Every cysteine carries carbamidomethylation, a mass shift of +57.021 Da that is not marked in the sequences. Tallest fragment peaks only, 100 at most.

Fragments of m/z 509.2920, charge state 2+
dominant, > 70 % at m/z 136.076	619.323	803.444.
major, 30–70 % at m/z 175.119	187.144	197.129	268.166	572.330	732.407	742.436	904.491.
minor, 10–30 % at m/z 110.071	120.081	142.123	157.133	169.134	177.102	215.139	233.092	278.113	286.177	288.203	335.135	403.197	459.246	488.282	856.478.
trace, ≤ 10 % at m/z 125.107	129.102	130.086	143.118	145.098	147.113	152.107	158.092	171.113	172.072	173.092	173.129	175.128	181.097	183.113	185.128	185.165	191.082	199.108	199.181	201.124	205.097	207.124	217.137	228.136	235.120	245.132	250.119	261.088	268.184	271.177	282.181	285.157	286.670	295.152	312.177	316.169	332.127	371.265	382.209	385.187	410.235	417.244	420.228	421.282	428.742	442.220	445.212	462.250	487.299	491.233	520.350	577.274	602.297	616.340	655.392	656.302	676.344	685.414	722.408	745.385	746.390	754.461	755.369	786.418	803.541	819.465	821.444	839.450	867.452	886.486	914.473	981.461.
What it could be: {"LTAIMAELR": 0.99}
Chemical formula: C44H80N12O13S
Error: +0.6 ppm
Explained intensity: 50%
Neutral mass: 1016.569 Da
Stretches of unproven order: none
Fragment annotation: TA-CO internal (145.098), AI-CO internal (157.133), y1-NH3 (158.092), TA internal (173.092), y1 (175.119), AI internal (185.128), a2 (187.144), b2-H2O (197.129), b2 (215.139), IM-CO internal (217.137), IM internal (245.132), b3-H2O (268.166), y2-NH3 (271.177), b3 (286.177), y2 (288.203), AIM internal (316.169), MAE internal (332.127), y3 (417.244), IMAE internal (445.212), y4 (488.282), y5-NH3 (602.297), y5 (619.323), y6 (732.407), y7-NH3 (786.418), y7 (803.444), y8-H2O (886.486), y8 (904.491)
Apparently also in the isolation window: GGLIVDVGMR [z=2] - b3 (228.136), y4 (462.250), y5 (577.274), y6 (676.344)

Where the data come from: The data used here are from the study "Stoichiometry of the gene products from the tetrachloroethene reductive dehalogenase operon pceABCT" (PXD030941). Species sampled: Dehalobacter restrictus. The proteins underwent trypsin digestion. Instrument: Orbitrap Exploris 480; fragmentation: HCD.